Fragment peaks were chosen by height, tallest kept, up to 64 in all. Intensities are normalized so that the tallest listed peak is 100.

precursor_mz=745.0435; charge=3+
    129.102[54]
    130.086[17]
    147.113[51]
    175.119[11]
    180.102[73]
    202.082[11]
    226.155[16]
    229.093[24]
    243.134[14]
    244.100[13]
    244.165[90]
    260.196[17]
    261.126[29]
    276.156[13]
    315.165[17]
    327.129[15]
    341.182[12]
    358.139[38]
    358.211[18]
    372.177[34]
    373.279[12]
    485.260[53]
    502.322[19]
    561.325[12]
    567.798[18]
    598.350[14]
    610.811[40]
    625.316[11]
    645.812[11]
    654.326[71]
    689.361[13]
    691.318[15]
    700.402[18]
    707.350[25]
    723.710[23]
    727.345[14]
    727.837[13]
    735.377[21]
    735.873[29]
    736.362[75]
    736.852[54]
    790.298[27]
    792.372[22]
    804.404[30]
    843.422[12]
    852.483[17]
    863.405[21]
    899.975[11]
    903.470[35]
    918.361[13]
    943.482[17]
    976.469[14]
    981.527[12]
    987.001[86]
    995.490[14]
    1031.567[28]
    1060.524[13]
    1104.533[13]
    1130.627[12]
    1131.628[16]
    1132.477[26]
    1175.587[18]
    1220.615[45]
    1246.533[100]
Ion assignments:
147.113	y1 +K
1220.615	y11
610.811	y11(2+)
843.422	y15(2+)
899.975	y16(2+) +L
943.482	y17(2+) +S
987.001	y18(2+) +S
1060.524	y19(2+) +M[Oxidation]
707.350	y19(3+)
261.126	b2 +IM[Oxidation]
129.102	y1-18
130.086	y1-17
995.490	b9-18
723.710	parent-64(3+)
Rank 1: IM[Oxidation]SSLEAKHPGESEYLQAVK (0.90)
PTMs: oxidation on M2 | Calculated mass: 2232.1096 Da | Error: -0.4 ppm | Share of listed intensity explained: 25% | Bond coverage: 7 of 19 | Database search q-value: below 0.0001 | Precursor neutral mass: 2232.109 Da
Probably mixed in: NNEVKVIEC[Carbamidomethyl]NLR, charge 2, m/z 744.39; its peaks: y1 175.119, b2 229.093, y5 691.318, y6 804.404, y7 903.470, y8 1031.567, y9 1130.627

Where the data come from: The digest was prepared with trypsin. Instrument and fragmentation method: Orbitrap Exploris 480, HCD.